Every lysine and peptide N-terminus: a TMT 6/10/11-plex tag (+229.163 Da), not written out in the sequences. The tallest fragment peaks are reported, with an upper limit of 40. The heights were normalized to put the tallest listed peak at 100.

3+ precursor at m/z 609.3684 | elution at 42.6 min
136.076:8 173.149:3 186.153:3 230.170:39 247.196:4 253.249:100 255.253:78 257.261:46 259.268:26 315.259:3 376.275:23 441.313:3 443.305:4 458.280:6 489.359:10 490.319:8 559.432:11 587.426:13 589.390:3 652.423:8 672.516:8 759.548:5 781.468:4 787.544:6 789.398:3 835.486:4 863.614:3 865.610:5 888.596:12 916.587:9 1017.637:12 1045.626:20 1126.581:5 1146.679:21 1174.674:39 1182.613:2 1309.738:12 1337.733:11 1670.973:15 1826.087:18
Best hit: KISEEEYIK
Confidence in the match: near certain
Modified residues: only the fixed ones | Elemental formula: C75[13C]12H143N14[15N]3O24 | Monoisotopic mass: 1825.0806 Da | Share of listed intensity explained: 48% | Bond coverage: 8 of 8 | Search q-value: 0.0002 | Source protein: 5-methyltetrahydropteroyltriglutamate--homocysteine S-methyltransferase (KIW84_032937, A0A068LJH6) | Protein positions: 457-465 | Order taken from the database: none
Peaks accounted for: 230.170 -> tag ion; 1174.674 -> b6; 376.275 -> y1; 1146.679 -> a6; 1045.626 -> b5; 1826.087 -> parent; 587.426 -> b1; 1309.738 -> a7; 888.596 -> a4; 1017.637 -> a5; 1337.733 -> b7; 559.432 -> a1; 489.359 -> y2; 916.587 -> b4; 672.516 -> a2; 136.076 -> Y immonium; 652.423 -> y3; 787.544 -> b3; 759.548 -> a3; 1126.581 -> y7; 781.468 -> y4

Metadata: The biological material was derived from Lathyrus oleraceus subsp. oleraceus. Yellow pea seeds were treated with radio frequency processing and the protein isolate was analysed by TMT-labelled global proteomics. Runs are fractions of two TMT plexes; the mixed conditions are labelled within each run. The sample: material: seed protein isolate. The protein sample was treated with trypsin for digestion. For these measurements the instrument was Q Exactive.